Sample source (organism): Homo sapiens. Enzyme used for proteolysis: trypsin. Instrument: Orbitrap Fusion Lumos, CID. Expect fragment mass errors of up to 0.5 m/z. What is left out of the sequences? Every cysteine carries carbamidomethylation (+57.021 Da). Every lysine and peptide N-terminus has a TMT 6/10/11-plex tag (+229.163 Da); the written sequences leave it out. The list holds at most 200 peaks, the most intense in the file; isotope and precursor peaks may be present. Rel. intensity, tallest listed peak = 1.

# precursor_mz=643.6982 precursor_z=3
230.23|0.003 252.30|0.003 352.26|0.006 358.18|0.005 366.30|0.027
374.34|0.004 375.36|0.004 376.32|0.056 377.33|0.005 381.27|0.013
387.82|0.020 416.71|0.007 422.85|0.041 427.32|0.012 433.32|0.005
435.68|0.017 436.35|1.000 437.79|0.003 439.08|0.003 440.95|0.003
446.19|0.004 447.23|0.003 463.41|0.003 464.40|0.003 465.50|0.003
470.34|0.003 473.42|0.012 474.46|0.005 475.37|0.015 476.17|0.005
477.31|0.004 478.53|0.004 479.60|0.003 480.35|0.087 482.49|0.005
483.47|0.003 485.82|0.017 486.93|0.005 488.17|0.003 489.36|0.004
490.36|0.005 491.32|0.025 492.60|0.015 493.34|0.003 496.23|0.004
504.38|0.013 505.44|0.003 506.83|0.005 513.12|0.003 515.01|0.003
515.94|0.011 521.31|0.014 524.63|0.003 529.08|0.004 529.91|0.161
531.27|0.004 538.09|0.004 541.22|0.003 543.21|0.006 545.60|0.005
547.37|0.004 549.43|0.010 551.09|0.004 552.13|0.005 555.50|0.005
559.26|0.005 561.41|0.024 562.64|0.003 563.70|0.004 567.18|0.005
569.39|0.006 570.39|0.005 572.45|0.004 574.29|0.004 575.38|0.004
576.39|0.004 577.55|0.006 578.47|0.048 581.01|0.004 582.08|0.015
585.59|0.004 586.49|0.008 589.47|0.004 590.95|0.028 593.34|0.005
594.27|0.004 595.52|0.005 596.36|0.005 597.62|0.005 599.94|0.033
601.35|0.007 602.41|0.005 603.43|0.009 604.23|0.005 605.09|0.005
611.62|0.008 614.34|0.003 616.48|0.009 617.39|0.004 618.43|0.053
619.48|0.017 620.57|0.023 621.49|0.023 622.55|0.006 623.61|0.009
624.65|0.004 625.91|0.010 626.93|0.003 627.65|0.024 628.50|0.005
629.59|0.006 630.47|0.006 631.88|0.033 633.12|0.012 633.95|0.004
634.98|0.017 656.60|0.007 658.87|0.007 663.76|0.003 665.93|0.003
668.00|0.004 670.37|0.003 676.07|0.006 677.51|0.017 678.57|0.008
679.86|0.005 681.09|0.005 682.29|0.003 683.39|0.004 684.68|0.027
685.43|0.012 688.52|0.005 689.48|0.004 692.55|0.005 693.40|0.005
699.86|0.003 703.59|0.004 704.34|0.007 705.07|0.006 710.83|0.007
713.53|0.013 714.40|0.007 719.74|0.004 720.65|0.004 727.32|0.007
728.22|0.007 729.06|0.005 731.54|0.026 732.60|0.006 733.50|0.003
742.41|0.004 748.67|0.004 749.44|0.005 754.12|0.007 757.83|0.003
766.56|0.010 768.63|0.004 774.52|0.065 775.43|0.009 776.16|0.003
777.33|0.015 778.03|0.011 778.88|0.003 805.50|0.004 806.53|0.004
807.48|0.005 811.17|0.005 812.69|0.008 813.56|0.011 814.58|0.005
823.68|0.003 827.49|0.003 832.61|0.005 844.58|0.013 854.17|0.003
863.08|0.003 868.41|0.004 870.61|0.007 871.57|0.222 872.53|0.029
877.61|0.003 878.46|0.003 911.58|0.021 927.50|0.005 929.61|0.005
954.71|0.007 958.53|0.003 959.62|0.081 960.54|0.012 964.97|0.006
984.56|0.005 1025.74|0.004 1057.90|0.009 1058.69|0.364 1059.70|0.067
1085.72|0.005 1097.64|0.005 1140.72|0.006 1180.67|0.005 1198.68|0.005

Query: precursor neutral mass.
Taking the proton mass 1.00728 off the m/z and then multiplying by 3 gives 1928.073 Da.

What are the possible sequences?
1) IM(+15.99)QLLDVPPGEDK - almost certain, 99%

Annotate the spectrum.
b4^2 366.30
y1 376.32
y1+i 377.33
y5^2 387.82
b5^2 422.85
y6^2 436.35
b6^2 480.35
y2 491.32
b7^2 529.91
b8^2 578.47
y9-H2O^2 590.95
y9^2 599.94
b3 618.43
b3+i 619.48
y3 620.57
b4 731.54
b4+i 732.60
y5 774.52
y5+i 775.43
y6 871.57
y6+i 872.53
b6 959.62
b6+i 960.54
b7 1058.69
b7+i 1059.70